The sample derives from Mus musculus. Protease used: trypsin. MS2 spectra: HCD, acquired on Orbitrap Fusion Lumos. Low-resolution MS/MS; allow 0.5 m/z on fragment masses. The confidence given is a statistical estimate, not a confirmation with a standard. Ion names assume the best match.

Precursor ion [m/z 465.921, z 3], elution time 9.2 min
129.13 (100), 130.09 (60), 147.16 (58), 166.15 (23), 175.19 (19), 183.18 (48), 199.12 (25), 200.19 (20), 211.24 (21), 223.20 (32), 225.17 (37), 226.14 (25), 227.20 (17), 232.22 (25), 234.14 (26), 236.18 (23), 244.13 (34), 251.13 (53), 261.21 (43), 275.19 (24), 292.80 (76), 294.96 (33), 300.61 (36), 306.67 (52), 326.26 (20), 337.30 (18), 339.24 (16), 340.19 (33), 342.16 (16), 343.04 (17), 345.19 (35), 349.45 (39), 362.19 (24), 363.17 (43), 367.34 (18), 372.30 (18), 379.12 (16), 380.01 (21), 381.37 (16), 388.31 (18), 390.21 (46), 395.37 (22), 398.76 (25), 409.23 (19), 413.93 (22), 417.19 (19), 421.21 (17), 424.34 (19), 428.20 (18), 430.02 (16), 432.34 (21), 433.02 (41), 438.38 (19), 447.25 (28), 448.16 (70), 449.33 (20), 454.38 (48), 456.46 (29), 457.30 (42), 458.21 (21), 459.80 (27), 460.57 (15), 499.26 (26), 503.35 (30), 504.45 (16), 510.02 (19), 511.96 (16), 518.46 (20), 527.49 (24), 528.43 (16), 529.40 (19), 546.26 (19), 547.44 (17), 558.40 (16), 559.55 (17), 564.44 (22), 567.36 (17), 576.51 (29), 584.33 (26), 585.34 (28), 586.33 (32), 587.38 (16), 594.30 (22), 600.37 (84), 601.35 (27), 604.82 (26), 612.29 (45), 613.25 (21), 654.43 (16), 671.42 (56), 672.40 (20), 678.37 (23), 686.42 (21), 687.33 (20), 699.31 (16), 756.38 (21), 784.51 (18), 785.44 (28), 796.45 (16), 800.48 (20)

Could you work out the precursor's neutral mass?
The calculation (m/z − 1.00728) × 3 returns 1394.741 Da.

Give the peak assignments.
129.13: y1-H2O, 600.37: y5, 147.16: y1, 671.42: y6, 251.13: b2, 306.67: b5++, 390.21: y3, 612.29: b5, 363.17: b6++, 261.21: y2, 457.30: b4-H2O, 223.20: a2, 503.35: y4, 447.25: b8++ or a4, 601.35: y5 13C, 398.76: b7++, 594.30: b5-H2O, 613.25: b5 13C, 672.40: y6 13C, 784.51: y7, 388.31: b3, 796.45: b7

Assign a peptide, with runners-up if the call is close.
LHHSHIAPLENK
Match probability: 0.99
Runners-up: -

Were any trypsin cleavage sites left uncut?
No missed sites.

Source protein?
Protein TMEPAI (Pmepa1, Q9D7R2), residues 239 to 250.